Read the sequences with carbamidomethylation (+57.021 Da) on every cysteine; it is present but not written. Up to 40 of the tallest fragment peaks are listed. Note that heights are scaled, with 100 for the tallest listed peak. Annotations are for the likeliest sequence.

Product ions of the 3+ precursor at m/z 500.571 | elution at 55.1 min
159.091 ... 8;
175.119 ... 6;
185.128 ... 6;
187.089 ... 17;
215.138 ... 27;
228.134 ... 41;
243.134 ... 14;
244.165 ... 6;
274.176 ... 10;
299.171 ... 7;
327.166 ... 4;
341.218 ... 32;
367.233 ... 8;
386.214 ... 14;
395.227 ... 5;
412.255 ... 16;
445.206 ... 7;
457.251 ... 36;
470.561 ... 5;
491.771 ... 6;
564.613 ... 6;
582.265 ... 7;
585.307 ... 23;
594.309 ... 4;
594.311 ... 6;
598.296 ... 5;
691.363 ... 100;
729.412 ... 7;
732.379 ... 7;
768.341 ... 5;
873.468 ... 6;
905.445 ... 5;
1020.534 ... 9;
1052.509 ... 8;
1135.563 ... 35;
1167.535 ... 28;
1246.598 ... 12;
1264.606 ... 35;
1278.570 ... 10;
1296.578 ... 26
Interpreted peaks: 175.12: y(1); 457.25: y(4); 585.31: y(6); 732.38: y(7); 582.27: b(6); 768.34: b(7); 159.09: imm. W
Interpretation: SGHQTAWFGAPGQR
Confidence: likely, 70%
Next best: none found
Neutral mass: 1498.691 Da

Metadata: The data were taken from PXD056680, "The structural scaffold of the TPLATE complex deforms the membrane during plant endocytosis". Source organism: Arabidopsis thaliana. Cleaved with trypsin. Fragmentation | HCD.